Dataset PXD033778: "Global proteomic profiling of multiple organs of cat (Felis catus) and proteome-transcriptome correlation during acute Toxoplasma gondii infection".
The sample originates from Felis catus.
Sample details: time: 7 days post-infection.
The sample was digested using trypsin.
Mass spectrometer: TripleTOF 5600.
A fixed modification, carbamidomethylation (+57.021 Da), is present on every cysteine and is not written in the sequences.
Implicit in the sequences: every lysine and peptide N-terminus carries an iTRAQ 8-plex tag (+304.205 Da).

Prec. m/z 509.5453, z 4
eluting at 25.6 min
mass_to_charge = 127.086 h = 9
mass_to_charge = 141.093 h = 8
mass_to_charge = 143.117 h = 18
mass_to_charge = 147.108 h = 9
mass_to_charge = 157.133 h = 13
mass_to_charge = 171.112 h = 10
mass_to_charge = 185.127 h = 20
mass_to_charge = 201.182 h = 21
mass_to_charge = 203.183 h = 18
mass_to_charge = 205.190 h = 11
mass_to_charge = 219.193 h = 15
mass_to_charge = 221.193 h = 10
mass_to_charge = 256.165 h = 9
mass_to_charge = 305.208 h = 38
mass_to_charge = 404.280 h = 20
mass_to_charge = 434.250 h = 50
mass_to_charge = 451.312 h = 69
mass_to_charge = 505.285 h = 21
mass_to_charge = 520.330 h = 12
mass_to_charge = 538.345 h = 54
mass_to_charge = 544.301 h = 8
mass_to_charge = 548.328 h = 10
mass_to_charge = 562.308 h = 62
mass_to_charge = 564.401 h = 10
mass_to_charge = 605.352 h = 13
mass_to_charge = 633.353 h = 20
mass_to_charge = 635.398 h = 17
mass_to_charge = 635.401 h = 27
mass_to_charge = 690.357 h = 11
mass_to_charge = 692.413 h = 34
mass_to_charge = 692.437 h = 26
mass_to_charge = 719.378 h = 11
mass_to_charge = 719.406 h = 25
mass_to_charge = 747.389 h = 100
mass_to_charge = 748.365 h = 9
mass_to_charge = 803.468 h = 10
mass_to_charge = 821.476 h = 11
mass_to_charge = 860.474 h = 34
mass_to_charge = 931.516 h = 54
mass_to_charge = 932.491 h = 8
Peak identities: internal-GL-CO at 143.117, internal-LA-CO at 157.133, internal-GL at 171.112, internal-LA at 185.127, internal-AIA at 256.165, cleaved tag at 305.208, b1 at 434.250, y1 at 451.312, b2 at 505.285, y2-H2O at 520.330, y2 at 538.345, b3-H2O at 544.301, b3 at 562.308, a4 at 605.352, b4 at 633.353, y3 at 635.401, b5 at 690.357, y4 at 692.413, b6 at 747.389, y5-H2O at 803.468, y5 at 821.476, b7 at 860.474, b8 at 931.516
Top hit: EAGAGGLAIAVEGPSK (confidence 99%)
PTMs: only the fixed ones
Share of listed intensity explained: 75%
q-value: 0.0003
Species: Felis catus
Neutral mass: 2034.152 Da